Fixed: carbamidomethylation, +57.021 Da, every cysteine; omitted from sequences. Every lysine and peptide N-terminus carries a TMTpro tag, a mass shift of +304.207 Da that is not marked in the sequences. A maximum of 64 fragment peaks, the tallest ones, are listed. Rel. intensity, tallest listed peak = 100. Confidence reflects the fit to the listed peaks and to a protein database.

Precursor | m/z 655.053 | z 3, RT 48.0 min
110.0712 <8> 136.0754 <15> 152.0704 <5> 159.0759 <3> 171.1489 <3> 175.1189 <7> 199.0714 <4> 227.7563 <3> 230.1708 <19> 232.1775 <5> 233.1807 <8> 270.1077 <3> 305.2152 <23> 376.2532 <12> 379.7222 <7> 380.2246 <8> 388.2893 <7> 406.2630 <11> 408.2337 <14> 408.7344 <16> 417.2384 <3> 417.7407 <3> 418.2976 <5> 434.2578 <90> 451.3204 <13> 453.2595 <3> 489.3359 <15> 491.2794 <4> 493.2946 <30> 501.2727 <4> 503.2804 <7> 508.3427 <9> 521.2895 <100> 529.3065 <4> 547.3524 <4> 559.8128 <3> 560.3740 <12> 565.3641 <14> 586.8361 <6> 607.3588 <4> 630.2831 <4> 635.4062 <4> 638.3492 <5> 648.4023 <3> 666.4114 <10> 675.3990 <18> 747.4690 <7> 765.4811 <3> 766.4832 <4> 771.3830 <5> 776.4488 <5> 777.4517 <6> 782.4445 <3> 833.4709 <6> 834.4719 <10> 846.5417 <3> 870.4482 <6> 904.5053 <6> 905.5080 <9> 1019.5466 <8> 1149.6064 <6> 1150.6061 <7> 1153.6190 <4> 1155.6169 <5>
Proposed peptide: no reliable match
Neutral mass: 1962.137 Da

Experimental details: Sample: Homo sapiens. Conditions of this sample: material: cells. The proteins were cleaved with trypsin. The peptide ions were fragmented by HCD.